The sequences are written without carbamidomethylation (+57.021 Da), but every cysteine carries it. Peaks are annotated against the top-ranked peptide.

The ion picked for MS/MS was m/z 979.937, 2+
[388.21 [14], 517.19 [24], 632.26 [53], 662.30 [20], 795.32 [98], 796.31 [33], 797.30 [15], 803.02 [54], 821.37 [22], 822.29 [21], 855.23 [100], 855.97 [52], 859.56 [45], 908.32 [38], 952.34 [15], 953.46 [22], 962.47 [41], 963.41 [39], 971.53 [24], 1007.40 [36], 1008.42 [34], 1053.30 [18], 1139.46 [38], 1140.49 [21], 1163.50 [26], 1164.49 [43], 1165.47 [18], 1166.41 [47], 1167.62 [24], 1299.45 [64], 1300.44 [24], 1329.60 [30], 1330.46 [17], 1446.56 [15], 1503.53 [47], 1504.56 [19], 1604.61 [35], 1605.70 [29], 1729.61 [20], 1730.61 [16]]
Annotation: 821.37 is y7, 1007.40 is y9 +SV, 1163.50 is y11 +GV, 855.23 is y15++, 952.34 is b8
Top candidate: YSPDFWGVSVCSVDGQR (90%)
Mods: only the fixed ones
Monoisotopic mass: 1957.8629 Da
Matched intensity: 15%
Backbone bonds with an ion: 4 of 16
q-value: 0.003
Observed mass: 1957.859 Da

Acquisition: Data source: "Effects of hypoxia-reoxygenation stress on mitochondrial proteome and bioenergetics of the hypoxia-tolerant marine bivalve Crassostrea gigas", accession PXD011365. The biological source of the sample is Magallana gigas. Conditions of this sample: material: gill mitochondria; extract: phosphoprotein-enriched mitochondrial proteins. Proteolysis was carried out with trypsin. Fragment masses are of low resolution, good to about 0.5 m/z.